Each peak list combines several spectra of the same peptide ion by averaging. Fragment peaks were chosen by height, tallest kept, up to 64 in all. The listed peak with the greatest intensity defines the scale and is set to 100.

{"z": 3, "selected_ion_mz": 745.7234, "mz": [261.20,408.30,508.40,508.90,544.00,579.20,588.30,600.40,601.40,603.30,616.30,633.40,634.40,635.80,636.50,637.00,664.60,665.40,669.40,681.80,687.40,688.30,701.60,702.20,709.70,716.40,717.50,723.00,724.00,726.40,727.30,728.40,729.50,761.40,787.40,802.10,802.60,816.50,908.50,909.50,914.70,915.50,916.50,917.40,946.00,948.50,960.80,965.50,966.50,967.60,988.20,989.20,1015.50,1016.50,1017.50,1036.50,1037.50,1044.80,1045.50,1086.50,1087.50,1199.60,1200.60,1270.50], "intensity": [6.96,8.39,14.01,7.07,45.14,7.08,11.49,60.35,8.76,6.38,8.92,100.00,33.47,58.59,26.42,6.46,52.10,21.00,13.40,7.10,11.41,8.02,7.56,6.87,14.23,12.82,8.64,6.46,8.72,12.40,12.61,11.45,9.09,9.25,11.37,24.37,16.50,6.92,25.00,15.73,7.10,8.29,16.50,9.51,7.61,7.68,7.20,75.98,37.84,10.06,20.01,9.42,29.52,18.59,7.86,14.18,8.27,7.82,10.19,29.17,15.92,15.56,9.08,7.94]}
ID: AFQQQLAEVAIAGFQPQFNK, 99%
Calculated monoisotopic mass: 2234.1484 Da
Intensity explained: 72%
Bond coverage: 14 of 19
From protein: Probable L,D-transpeptidase YcbB (ycbB, P22525)
Organism: Escherichia coli
Residues whose order the peaks leave open: A1-Q5, P16-Q17
Annotated peaks: 633.40: y5, 965.50: y8, 600.40: b11++, 635.80: b12++, 664.60: b13++, 544.00: b10++, 966.50: y8 isotope, 634.40: y5 isotope, 1015.50: b9, 1086.50: b10, 908.50: y7, 802.10: b15++, 988.20: b18++, 1016.50: b9 isotope, 916.50: b8, 1087.50: b10 isotope, 909.50: y7 isotope, 1199.60: b11, 1036.50: y9, 508.40: b9++, 716.40: b6, 787.40: b7, 1045.50: b19++, 917.40: b8 isotope, 761.40: y6, 1200.60: b11 isotope, 616.30: y5-NH3, 408.30: y3, 1037.50: y9 isotope, 948.50: y8-NH3, 914.70: b17++, 261.20: y2, 603.30: b5

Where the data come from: Source species: Escherichia coli. Precursor fragmentation: CID. Expect fragment mass errors of up to 0.5 m/z.